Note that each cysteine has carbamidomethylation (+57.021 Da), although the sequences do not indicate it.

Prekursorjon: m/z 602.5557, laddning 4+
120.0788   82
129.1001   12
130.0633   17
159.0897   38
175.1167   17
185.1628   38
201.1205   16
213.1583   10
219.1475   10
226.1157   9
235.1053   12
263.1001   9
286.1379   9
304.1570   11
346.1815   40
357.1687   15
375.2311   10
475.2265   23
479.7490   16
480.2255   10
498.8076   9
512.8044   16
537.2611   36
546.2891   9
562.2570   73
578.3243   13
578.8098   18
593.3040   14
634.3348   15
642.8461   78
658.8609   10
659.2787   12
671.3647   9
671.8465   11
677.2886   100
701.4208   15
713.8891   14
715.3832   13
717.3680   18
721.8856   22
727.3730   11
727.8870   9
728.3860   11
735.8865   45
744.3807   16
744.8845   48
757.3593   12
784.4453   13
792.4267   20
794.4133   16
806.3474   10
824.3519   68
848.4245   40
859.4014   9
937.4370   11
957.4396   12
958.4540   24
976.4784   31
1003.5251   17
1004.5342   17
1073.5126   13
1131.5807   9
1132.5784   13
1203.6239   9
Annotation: imm(F) = 120.0788, imm(W) = 159.0897, y1 = 175.1167, int FD-28 = 235.1053, int FD = 263.1001, y3 = 346.1815, y4 = 475.2265, b9^2 = 512.8044, y5 = 562.2570, b10^2 = 578.3243, b11-17^2 = 634.3348, b11^2 = 642.8461, y6-18 = 659.2787, y6 = 677.2886, b12-17^2 = 727.3730, b12^2 = 735.8865, b13^2 = 792.4267, y7-18 = 806.3474, y7 = 824.3519, y8 = 937.4370
Candidate sequences:
  KPLLLHQGHMEWLFDSEGNR (99%)
Modifications: none
Monoisotopic mass: 2406.1903 Da
Error: +1.4 ppm
Matched intensity: 50%
Bonds covered: 10 of 19
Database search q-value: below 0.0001
Protein's organism: Mus musculus
Order not fixed by the main ion series: K1-H9, G18-N19

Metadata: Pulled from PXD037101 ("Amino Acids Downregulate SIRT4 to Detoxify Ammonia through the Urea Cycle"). Organism: Mus musculus. Proteins were digested with trypsin. Setup: Orbitrap Fusion Lumos, HCD.